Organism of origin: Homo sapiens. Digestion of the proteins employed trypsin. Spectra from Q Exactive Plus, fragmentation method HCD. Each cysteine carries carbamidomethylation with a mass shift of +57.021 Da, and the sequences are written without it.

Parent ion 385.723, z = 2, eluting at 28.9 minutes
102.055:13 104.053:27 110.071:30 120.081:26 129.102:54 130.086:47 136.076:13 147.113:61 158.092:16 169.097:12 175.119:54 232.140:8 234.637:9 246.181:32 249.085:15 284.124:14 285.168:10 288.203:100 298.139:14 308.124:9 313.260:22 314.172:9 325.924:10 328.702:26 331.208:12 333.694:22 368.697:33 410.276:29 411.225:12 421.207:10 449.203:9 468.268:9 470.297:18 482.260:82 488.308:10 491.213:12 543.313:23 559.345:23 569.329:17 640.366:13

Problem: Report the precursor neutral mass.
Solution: Neutral mass: 769.431 Da; formula: (m/z − 1.00728) × 2.

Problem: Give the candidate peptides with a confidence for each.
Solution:
#1 NPAEIVK | confident

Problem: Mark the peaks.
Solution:
mz,ion
102.055,Imm-E
129.102,y_1-H2O
130.086,y_1-NH3
147.113,y_1
246.181,y_2
298.139,internal PAE
314.172,internal AEI
328.702,y_6^2
411.225,internal PAEI
470.297,y_4-H2O
488.308,y_4
559.345,y_5

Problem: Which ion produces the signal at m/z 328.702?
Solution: What appears at m/z 328.702 is y_6^2, namely the last 6 residues (PAEIVK), charge 2+.